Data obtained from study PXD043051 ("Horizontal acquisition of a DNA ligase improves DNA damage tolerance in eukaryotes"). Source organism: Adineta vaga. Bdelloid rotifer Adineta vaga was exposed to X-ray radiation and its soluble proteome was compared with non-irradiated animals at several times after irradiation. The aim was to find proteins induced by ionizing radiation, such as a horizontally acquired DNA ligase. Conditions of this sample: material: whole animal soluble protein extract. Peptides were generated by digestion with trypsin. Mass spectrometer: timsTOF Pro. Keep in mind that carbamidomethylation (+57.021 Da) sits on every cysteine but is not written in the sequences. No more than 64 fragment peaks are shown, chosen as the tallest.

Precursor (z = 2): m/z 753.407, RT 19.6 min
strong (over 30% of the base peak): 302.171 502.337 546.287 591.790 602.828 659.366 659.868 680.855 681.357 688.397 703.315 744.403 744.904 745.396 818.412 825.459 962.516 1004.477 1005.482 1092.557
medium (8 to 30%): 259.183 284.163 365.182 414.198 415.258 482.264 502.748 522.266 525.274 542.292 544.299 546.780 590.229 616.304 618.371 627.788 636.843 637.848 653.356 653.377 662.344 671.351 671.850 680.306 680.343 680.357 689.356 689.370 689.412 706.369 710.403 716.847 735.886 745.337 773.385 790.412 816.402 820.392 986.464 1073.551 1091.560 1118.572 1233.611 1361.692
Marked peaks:
ion	m/z
y4+	502.34
y6+ +AD	688.40
y7+ +H	825.46
y8+ +H	962.52
y9+ +E	1091.56
y9++	546.29
y10++ +I	602.83
y11++ +L	659.37
b3+ +STL	302.17
b4+ +I	415.26
b5+ +E	544.30
b6+ +H	681.36
b7+ +H	818.41
b9+ +AD	1004.48
b9++	502.75
b11++ +IN	616.30
b12++ +K	680.36
y9-H2O+	1073.55
b3-H2O+	284.16
b9-H2O+	986.46
b12-H2O++	671.35
b12-NH3++	671.85
precursor-H2O++	744.40
precursor-NH3++	744.90
int(ADIN)	414.20
y11++ isotope	659.87
b9+ isotope	1005.48
Rank 1: STLIEHHADINKK (0.99)
Modified residues: none
Chemical formula: C65H108N20O21
Calculated monoisotopic mass: 1504.7998 Da
Explained intensity: 60%
Cleavage: one end was not made by the enzyme